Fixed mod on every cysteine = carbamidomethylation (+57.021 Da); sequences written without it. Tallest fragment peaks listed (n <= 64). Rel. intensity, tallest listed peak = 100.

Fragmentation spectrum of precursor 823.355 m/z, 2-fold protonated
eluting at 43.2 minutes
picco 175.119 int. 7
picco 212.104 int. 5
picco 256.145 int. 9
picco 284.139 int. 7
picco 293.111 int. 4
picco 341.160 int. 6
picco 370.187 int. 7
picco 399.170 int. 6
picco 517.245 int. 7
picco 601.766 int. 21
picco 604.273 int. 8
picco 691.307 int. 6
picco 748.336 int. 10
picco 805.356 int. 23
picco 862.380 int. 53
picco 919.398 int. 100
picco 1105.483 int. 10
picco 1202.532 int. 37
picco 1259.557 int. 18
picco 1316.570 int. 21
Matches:
  AGNSGGPWGGGGSSGGGGNR	confident, 99%
PTMs: none; Bonds covered: 12 of 19; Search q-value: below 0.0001; Observed mass: 1644.695 Da
Explained peaks: 175.119 -> y(1); 517.245 -> y(6); 604.273 -> y(7); 691.307 -> y(8); 748.336 -> y(9); 805.356 -> y(10); 862.380 -> y(11); 919.398 -> y(12); 1105.483 -> y(13); 1202.532 -> y(14); 601.766 -> y(14)^2; 1259.557 -> y(15); 1316.570 -> y(16); 212.104 -> int GGP; 256.145 -> int PW-28; 284.139 -> int PW; 341.160 -> int GPW

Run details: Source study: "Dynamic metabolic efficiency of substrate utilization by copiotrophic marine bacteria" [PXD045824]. Species listed for the study: Alteromonas macleodii and Ruegeria pomeroyi DSS-3. The sample: strain: DSS-3; material: cells; medium: acetate. Protease for the digest: trypsin. What were the spectra measured on? Orbitrap Fusion.